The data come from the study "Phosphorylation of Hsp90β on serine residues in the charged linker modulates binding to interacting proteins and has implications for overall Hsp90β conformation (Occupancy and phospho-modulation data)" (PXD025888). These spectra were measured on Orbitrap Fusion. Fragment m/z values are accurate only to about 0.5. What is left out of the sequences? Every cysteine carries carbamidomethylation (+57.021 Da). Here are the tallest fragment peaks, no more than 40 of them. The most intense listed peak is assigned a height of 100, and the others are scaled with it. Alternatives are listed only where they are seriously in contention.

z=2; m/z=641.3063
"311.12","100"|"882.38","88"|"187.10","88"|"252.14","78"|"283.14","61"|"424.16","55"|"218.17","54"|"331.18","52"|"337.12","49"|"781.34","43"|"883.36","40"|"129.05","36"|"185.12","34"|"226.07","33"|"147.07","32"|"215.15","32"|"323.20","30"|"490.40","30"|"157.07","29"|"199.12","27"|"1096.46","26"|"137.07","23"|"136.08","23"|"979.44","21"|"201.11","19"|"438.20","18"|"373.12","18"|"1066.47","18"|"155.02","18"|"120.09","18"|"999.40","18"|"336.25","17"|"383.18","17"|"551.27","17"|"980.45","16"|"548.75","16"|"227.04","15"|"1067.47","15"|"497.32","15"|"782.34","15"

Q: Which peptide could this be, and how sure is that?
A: ENGVTDDLDAPK[+8.0142] (99%)

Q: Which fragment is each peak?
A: {"155.02": "y1", "252.14": "y2", "323.20": "y3", "438.20": "y4", "551.27": "y5", "781.34": "y7", "882.38": "y8", "137.07": "y1-18", "226.07": "b2-18", "283.14": "b3-18", "383.18": "b4-17", "782.34": "y7 13C", "883.36": "y8 13C"}

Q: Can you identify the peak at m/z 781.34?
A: Assignment for m/z 781.34: y7, i.e. the last 7 residues (DDLDAPK), charge 1+.

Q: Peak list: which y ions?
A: y1, y2, y3, y4, y5, y7 and y8.

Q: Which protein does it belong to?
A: ATP-dependent RNA helicase DDX50 (DDX50, Q9BQ39), residues 49 to 60.